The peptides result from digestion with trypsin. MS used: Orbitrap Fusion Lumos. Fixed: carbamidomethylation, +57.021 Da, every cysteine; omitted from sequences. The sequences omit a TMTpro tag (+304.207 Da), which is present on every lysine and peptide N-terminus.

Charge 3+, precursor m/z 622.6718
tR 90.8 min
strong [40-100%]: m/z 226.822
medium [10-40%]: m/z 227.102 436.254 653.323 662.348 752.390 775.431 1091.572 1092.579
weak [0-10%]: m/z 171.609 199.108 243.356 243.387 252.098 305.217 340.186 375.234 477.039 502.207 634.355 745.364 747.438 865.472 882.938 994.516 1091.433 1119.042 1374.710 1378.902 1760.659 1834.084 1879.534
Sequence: MPELPELVYDSLR (50%); alternatively MPEIPELVYDSLR (50%)
Mass alone cannot separate the I and L versions.
Interpreted peaks, assuming the first:
mz,ion
375.23,y3+
653.32,y5+
752.39,y6+
865.47,y7+
994.52,y8+
1091.57,y9+
436.25,b1+
662.35,b3+
775.43,b4+
634.36,a3+
747.44,a4+
199.11,int PE-CO
227.10,int PE
340.19,int PEL
1092.58,y9+ isotope